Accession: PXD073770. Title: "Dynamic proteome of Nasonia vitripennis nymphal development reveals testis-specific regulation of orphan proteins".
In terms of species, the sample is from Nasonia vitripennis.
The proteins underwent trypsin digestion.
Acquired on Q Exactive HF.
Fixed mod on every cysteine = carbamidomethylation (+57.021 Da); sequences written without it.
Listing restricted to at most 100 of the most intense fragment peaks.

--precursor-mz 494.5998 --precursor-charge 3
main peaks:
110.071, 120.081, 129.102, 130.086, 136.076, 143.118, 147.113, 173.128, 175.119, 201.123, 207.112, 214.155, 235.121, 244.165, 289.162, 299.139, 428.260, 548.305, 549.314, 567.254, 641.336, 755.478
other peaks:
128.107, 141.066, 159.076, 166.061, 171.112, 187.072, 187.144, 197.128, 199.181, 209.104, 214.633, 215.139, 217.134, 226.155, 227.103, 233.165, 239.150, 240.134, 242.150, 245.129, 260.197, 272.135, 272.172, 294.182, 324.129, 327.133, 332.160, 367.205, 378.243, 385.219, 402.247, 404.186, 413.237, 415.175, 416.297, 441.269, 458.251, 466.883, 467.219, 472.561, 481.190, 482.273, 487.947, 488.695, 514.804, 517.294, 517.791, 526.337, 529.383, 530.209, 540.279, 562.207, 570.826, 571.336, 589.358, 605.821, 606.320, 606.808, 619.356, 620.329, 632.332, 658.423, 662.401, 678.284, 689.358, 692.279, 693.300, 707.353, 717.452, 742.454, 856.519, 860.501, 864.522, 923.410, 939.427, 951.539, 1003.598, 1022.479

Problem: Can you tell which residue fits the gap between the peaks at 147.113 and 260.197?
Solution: It works out to 113.084, which fits leucine or isoleucine (L/I) (residue mass 113.084).

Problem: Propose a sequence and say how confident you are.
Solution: SIADGSSFKQ[+0.9840]TVLK
Posterior probability: 98%
Next best: n/a

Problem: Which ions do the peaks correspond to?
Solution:
173.128 a2
120.081 Imm-F
129.102 y1-H2O
641.336 y12^2+
147.113 y1
201.123 b2
548.305 y10^2+
130.086 y1-NH3
244.165 a3
260.197 y2
606.320 y11^2+ 13C
605.821 y11^2+
589.358 y5
717.452 y6
1022.479 b10
864.522 y7
632.332 y12-H2O^2+
951.539 y8
689.358 y13-NH3^2+